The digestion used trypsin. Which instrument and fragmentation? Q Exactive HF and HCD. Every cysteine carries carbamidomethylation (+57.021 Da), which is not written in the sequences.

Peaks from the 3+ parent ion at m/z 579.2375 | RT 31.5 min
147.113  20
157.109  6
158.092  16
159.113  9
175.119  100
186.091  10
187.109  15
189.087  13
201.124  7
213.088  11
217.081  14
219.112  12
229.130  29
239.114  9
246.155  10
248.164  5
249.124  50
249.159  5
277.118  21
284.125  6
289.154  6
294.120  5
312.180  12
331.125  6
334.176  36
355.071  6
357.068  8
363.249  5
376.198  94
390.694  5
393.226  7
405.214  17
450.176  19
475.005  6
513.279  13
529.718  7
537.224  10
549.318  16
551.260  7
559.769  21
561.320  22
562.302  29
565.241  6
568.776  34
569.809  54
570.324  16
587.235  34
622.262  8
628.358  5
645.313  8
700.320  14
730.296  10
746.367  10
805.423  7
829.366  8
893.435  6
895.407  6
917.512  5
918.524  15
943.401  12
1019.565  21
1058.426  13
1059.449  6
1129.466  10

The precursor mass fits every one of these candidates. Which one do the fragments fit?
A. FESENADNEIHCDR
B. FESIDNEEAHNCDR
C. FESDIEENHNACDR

A, which is FESENADNEIHCDR.

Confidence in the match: high, 99%
Peak annotations:
  157.109 y1-H2O+
  158.092 y1-NH3+
  175.119 y1+
  217.081 y3-NH3++
  249.124 a2+
  277.118 b2+
  294.120 y4++
  331.125 internal SEN
  450.176 y3+
  529.718 y8++
  565.241 y9++
  587.235 y4+
  622.262 y10++
  700.320 y5+
  730.296 y12++
  829.366 y6+
  943.401 y7+
  1058.426 y8+
  1129.466 y9+